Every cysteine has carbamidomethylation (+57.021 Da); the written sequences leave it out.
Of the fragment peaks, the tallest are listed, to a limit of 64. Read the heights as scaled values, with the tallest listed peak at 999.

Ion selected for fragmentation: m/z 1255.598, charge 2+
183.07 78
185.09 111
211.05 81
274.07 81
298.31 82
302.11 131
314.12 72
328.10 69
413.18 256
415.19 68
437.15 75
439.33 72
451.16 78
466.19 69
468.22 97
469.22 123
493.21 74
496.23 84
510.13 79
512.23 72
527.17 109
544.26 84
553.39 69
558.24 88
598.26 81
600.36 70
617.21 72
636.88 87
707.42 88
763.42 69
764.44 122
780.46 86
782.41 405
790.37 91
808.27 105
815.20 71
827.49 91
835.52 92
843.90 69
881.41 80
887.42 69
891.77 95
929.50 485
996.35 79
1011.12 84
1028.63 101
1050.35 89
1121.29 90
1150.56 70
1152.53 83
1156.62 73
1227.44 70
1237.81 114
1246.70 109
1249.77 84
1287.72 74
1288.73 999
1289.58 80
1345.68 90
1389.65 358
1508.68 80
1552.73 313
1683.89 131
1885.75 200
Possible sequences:
1. WDLPLSDMYTPYVFPSENGLR(+10) (99%)
Modifications: a heavy SILAC label on R21
Share of listed intensity explained: 55%
Backbone bonds with an ion: 15 of 20
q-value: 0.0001
Protein: Beta-galactosidase (lacZ, P00722)
Position in protein: 919-939
Neutral mass: 2509.181 Da
Residues the ladder does not order: W1-D2, S6-D7, P11-Y12, P15-S16, N18-G19
Interpreted peaks: 185.09: y1, 274.07: a2, 298.31: y2, 302.11: b2, 415.19: b3, 451.16: y4-H2O, 469.22: y4, 512.23: b4, 598.26: y5, 764.44: y7-H2O, 782.41: y7, 827.49: b7, 929.50: y8, 1028.63: y9, 1121.29: b9, 1246.70: precursor-H2O++, 1288.73: y11, 1289.58: y11 isotope, 1389.65: y12, 1552.73: y13, 1683.89: y14, 1885.75: y16

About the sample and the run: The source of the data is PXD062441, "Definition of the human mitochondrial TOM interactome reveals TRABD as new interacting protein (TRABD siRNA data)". Species of origin: Homo sapiens. Experimental condition: strain: HEK293 Flp-In T-REx; material: whole cell lysate; medium: SILAC DMEM high glucose with 10% dialyzed FBS; time: 72 h after siRNA transfection; silac mix: TRABD siRNA versus non-targeting siRNA. Cleavage enzyme: trypsin. Note that the data were acquired on Orbitrap Ascend with HCD fragmentation. Low-resolution MS/MS; allow 0.5 m/z on fragment masses.